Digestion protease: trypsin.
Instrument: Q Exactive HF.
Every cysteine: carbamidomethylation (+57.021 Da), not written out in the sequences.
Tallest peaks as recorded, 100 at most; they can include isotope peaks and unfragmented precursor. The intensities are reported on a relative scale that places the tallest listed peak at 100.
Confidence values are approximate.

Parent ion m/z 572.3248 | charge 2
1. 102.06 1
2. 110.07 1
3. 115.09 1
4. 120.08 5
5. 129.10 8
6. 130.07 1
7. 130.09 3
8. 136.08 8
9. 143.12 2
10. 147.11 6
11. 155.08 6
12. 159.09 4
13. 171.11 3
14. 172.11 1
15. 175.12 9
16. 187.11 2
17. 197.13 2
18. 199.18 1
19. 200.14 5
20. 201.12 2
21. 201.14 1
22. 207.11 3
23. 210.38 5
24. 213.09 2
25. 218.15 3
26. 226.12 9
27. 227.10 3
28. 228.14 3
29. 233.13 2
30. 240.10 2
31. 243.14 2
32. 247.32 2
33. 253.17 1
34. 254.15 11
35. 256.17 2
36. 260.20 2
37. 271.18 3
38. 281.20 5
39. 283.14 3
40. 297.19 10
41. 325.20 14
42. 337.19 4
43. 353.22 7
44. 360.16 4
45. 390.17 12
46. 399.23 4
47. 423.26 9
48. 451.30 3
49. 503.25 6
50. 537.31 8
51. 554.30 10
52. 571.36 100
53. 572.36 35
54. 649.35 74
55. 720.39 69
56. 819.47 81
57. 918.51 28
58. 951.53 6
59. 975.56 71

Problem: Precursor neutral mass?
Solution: 1142.635 Da, i.e. (m/z − 1.00728) × 2.

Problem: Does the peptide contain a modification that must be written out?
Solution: The answer is no.

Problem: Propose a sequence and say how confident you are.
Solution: APGVVAPEYLK
P(correct): 99%

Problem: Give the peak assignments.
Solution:
y1+ +K: 147.11
y2+ +L: 260.20
y3+ +Y: 423.26
y5+ +PE: 649.35
y6+ +A: 720.39
y7+ +V: 819.47
y9+ +GV: 975.56
b3+ +APG: 226.12
y1-H2O+: 129.10
y1-NH3+: 130.09
internal-VA-CO: 143.12
internal-PG: 155.08
internal-VA: 171.11
internal-PE: 227.10
internal-PGV: 254.15
internal-GVV: 256.17
internal-PGVV: 353.22
internal-PEY: 390.17
internal-PEYL: 503.25
immonium E: 102.06
immonium Y: 136.08

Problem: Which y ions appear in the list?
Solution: y1, y2, y3, y5, y6, y7 and y9.